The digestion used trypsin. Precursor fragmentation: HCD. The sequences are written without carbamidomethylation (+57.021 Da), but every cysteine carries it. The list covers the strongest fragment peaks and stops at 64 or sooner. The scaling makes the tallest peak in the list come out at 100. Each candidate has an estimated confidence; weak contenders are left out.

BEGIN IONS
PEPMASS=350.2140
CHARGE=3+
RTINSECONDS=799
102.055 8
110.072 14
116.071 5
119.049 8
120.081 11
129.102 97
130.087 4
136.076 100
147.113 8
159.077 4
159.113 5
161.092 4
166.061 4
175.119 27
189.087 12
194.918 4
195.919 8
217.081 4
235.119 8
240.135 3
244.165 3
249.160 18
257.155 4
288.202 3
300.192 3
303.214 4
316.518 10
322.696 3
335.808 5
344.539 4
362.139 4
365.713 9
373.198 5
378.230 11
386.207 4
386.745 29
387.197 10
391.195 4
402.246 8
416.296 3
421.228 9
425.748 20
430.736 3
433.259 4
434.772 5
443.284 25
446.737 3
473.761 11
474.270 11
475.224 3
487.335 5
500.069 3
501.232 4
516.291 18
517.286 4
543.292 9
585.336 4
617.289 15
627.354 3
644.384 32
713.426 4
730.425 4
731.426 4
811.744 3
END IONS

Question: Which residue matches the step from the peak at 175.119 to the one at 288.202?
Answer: Observed 113.083, residue mass 113.084, matched to leucine or isoleucine (L/I).

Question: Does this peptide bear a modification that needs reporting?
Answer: Nope.

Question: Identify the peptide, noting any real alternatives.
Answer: YLKKNNLR
Probability: 99%

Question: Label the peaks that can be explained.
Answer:
y1: 175.119
y2: 288.202
y3: 402.246
y4: 516.291
y5: 644.384
y5++: 322.696
y6++: 386.745
y7++: 443.284
y5-NH3: 627.354
y6-NH3++: 378.230
y7-NH3++: 434.772
a2: 249.160
p-NH3+++: 344.539
Imm-Y: 136.076

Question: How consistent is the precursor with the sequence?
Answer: The expected m/z is 350.2136, making the error +1.2 ppm.

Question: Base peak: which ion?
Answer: m/z 136.076 is assigned as Imm-Y, that is, the immonium ion of tyrosine.

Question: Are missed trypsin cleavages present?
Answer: 2: after K3 and K4.